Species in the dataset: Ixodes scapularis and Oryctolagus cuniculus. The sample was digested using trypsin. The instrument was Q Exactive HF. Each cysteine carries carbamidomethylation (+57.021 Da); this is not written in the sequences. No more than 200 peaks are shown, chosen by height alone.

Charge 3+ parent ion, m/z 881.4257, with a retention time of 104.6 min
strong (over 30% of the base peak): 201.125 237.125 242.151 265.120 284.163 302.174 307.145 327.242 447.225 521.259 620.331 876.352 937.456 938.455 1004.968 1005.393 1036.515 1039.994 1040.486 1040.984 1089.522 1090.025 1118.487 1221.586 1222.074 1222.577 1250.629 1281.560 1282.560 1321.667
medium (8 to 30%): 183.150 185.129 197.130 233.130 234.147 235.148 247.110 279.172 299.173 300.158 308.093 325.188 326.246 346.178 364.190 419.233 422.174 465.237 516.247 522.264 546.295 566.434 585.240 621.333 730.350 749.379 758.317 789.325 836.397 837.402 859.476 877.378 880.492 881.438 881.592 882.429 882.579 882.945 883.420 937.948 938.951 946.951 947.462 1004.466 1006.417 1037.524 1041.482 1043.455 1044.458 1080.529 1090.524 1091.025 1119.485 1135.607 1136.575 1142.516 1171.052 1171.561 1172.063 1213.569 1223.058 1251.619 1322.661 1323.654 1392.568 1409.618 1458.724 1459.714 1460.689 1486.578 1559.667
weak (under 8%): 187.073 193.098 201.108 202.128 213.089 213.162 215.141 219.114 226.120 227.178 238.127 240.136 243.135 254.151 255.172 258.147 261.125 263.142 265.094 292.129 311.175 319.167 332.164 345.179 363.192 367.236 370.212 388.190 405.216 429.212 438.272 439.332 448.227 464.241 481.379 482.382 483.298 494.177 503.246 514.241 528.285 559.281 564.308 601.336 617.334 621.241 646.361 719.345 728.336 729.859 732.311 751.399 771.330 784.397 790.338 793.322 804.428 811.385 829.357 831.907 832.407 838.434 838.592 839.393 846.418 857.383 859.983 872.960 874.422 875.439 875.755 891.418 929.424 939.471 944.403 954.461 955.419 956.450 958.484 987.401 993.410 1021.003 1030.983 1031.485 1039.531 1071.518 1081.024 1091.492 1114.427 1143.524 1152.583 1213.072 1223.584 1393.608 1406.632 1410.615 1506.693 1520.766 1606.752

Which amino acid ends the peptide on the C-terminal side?
K, that is, lysine.

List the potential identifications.
TVTYVADETGFHADVVTSEVGTESK (prob. 99%)

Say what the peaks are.
187.073 → internal-AD
201.125 → b2
202.128 → b2 M+1
234.147 → y2
235.148 → internal-YV-CO
237.125 → internal-TY-CO
238.127 → internal-TY-CO M+1
240.136 → internal-VGT-H2O
247.110 → internal-TY-H2O
258.147 → internal-VGT
263.142 → internal-YV
265.120 → internal-TY
284.163 → b3-H2O
302.174 → b3
345.179 → y3-H2O
346.178 → internal-VTY-H2O
363.192 → y3
364.190 → internal-VTY
447.225 → b4-H2O
448.227 → b4-H2O M+1
464.241 → y4
465.237 → b4
503.246 → y5-H2O
521.259 → y5
522.264 → y5 M+1
546.295 → b5-H2O
564.308 → b5
617.334 → b6-H2O
620.331 → y6
621.333 → y6 M+1
729.859 → y14 2+
749.379 → y7
831.907 → y16 2+
832.407 → y16 2+ M+1
836.397 → y8
837.402 → y8 M+1
875.439 → prec-H2O 3+
875.755 → prec-NH3 3+
937.456 → y9
938.455 → y9 M+1
946.951 → y18 2+
947.462 → y18 2+ M+1
1004.466 → y19 2+
1004.968 → y19 2+ M+1
1030.983 → y20-H2O 2+
1031.485 → y20-H2O 2+ M+1
1036.515 → y10
1037.524 → y10 M+1
1039.994 → y20 2+
1040.486 → y20 2+ M+1
1040.984 → y20 2+ M+2
1041.482 → y20 2+ M+3
1080.529 → y21-H2O 2+
1081.024 → y21-H2O 2+ M+1
1089.522 → y21 2+
1090.025 → y21 2+ M+1
1090.524 → y21 2+ M+2
1091.025 → y21 2+ M+3
1135.607 → y11
1171.052 → y22 2+
1171.561 → y22 2+ M+1
1172.063 → y22 2+ M+2
1213.072 → y23-NH3 2+
1213.569 → y23-NH3 2+ M+1
1221.586 → y23 2+
1250.629 → y12
1321.667 → y13
1322.661 → y13 M+1
1323.654 → y13 M+2
1458.724 → y14
1606.752 → b15